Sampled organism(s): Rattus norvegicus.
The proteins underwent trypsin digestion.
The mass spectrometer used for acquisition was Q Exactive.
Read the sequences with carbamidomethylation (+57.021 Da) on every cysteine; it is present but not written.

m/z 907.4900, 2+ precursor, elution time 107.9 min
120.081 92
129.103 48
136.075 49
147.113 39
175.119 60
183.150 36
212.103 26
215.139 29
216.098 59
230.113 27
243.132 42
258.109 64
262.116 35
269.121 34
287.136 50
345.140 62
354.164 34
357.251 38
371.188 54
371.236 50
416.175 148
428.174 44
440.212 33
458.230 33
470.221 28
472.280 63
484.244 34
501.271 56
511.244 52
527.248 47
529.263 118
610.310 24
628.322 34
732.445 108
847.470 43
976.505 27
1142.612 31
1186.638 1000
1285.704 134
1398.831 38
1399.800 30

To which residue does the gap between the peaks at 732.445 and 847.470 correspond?
The gap is 115.025, which matches aspartate (D), residue mass 115.027.

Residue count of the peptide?
Residue count: 16.

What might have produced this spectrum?
ASQELVPIEDFITPVR
Match probability: 0.99

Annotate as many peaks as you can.
y1 175.119
y3 371.236
y4 472.280
y6 732.445
y7 847.470
y8 976.505
y10 1186.638
y11 1285.704
b3 287.136
b4 416.175
b5 529.263
b6 628.322
b3-18 269.121
b5-18 511.244
b6-18 610.310
IT internal 215.139
SQ internal 216.098
QE-28 internal 230.113
EL internal 243.132
QE internal 258.109
SQE internal 345.140
QEL internal 371.188
imm(F) 120.081

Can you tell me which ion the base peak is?
Peak at m/z 1186.638, assigned y10: the last 10 residues (PIEDFITPVR), charge 1+.

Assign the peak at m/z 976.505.
m/z 976.505, ion y8, the last 8 residues (EDFITPVR), charge 1+.

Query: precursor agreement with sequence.
Since the calculated m/z is 907.4884, the error works out to +1.8 ppm.